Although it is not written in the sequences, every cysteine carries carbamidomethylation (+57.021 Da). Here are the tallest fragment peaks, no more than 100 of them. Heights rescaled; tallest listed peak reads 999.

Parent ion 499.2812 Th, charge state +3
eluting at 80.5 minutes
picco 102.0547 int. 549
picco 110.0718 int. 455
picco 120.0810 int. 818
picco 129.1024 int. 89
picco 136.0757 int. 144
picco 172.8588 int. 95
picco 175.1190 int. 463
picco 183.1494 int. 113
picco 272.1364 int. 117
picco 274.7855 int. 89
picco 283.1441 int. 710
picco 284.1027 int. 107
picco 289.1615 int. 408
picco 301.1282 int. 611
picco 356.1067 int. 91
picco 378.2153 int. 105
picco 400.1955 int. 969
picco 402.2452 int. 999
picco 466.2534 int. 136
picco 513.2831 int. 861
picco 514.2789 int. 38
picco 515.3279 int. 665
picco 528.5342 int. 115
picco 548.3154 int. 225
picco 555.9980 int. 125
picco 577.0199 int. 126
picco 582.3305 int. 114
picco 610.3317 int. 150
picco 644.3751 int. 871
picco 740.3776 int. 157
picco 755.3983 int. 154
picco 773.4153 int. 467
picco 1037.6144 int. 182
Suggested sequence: YHVLPLEEILNR
Posterior probability: 99%
Mods: none
Formula: C69H110N18O19
Monoisotopic mass: 1494.8195 Da
Mass error: +1.5 ppm
Matched intensity: 70%
Cleavages seen: 10 of 11
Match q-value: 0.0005
Source protein: Choline/carnitine acyltransferase domain-containing protein (Dmel\CG5265, Q9VEM4)
Protein positions: 52-63
Organism: Drosophila melanogaster
Neutral mass: 1494.822 Da
Residues whose order the peaks leave open: Y1-H2
Identified fragments: 402.25 (y3), 400.20 (b3), 644.38 (y5), 513.28 (b4), 515.33 (y4), 301.13 (b2), 102.05 (immonium E), 773.42 (y6), 175.12 (y1), 110.07 (immonium H), 289.16 (y2), 755.40 (y6-H2O), 610.33 (b5), 136.08 (immonium Y), 272.14 (y2-NH3)

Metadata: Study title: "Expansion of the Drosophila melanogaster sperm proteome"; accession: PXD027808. The sample originates from Drosophila melanogaster. Recorded for this sample: strain: w1118; material: sperm from seminal vesicles; time: 7 days old; medium: cornmeal medium. Proteins were subjected to digestion with trypsin. Instrument for these spectra: Q Exactive.